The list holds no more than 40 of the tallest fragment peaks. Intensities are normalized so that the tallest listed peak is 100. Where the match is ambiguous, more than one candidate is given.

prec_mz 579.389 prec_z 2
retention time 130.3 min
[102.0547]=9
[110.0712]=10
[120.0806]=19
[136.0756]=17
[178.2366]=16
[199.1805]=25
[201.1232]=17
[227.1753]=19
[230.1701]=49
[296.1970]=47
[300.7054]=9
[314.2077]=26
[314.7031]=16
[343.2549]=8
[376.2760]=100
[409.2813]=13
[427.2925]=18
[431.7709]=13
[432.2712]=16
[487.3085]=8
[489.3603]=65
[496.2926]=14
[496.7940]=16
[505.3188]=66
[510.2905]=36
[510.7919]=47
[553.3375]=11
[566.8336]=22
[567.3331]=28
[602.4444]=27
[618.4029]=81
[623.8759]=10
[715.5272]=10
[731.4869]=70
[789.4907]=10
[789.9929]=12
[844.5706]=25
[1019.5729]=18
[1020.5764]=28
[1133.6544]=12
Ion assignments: 376.28 [y1], 505.32 [y2], 618.40 [y3], 731.49 [y4], 844.57 [y5], 201.12 [b2], 314.21 [b3], 427.29 [b4], 487.31 [y2-H2O], 296.20 [b3-H2O], 409.28 [b4-H2O], 199.18 [int. LL-CO], 227.18 [int. LL], 102.05 [Imm-E], 230.17 [cleaved tag]
Best match: LSLLLLEK[TMT6plex] (confidence 99%)
Modifications: a TMT 6/10/11-plex tag on K8 | Chemical formula: C52[13C]4H101N10[15N]O14 | Intensity explained: 54% | Bonds covered: 6 of 7 | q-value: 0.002 | Protein match: Triokinase/FMN cyclase (TKFC, A0ABI8AB51) | Protein positions: 435-442 | Protein's organism: Felis catus | Neutral mass: 1156.763 Da | Order not shown by the fragments: L1-S2

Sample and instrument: Species sampled: Felis catus. Recorded for this sample: material: kidney medulla. Cleaved with trypsin. Note that the instrument was Orbitrap Fusion Lumos.